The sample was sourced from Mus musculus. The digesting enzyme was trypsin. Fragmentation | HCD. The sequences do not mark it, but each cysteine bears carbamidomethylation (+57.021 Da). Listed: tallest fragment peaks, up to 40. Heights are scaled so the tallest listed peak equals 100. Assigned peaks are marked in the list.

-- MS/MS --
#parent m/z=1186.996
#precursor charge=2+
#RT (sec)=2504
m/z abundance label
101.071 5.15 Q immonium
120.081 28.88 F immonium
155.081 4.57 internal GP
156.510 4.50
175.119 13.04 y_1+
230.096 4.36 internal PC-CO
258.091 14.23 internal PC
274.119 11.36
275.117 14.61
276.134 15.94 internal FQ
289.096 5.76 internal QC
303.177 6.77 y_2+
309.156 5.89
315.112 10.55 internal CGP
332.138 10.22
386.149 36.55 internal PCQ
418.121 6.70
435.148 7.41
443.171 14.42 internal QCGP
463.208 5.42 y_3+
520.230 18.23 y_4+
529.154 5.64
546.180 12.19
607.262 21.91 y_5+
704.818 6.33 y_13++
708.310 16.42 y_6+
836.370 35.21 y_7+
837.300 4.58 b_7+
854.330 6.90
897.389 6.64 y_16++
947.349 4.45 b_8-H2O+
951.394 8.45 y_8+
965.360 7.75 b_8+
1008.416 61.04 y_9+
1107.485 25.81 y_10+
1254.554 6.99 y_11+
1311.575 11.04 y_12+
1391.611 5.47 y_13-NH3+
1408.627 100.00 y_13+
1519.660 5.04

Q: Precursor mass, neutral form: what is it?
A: 2371.977 Da, where the mass equals 2 times (m/z − 1.00728).

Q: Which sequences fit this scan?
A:
1. SFQCGPCQPGFVGDQTSGCQR - 99%

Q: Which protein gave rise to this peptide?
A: Cartilage oligomeric matrix protein (Comp, Q9R0G6), residues 201 to 221 (other genes whose proteins hold it: 1).

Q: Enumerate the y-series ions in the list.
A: y1, y2, y3, y4, y5, y6, y7, y8, y9, y10, y11, y12, y13 and y16.